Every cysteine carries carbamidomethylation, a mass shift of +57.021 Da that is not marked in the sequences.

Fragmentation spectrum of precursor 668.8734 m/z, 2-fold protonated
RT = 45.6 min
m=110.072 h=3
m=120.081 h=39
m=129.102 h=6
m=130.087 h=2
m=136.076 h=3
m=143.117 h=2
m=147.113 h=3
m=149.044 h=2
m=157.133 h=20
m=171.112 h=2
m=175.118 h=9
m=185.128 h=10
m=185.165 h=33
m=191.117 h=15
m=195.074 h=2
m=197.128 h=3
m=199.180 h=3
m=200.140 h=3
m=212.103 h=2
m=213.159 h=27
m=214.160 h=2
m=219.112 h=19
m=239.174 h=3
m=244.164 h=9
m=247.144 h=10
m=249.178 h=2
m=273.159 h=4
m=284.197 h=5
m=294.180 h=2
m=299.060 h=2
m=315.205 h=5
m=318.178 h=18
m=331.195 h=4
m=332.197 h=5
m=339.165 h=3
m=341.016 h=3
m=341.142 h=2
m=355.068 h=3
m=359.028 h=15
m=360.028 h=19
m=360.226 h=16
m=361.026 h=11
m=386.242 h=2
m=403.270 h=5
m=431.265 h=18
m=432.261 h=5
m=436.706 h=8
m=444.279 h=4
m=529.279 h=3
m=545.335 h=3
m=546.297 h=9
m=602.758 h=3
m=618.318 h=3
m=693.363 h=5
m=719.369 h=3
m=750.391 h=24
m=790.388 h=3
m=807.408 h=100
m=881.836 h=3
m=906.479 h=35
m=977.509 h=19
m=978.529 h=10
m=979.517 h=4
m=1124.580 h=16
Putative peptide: LVFAVGGFNGSLR, 99%
Modifications: none
Elemental formula: C62H97N17O16
Calculated monoisotopic mass: 1335.7299 Da
Error: +1.7 ppm
Source protein: Kelch-like protein 2 (KLHL2, O95198)
Residues: 354-366
Order not shown by the fragments: L1-V2, G10-L12
Marked peaks: y1 (175.12) | y4 (432.26) | y5 (546.30) | y6 (693.36) | y7 (750.39) | y8 (807.41) | y9 (906.48) | y10 (977.51) | y11 (1124.58) | b2 (213.16) | b3 (360.23) | b4 (431.27) | y5-NH3 (529.28) | y8-NH3 (790.39) | a2 (185.17) | a4 (403.27) | int. AV-CO (143.12) | int. AV (171.11) | int. FA-CO (191.12) | int. FA (219.11) | int. VF (247.14) | int. VFA (318.18) | immonium F (120.08) | b2 iso1 (214.16)

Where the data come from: organism=Homo sapiens. Peptide fragmentation: HCD.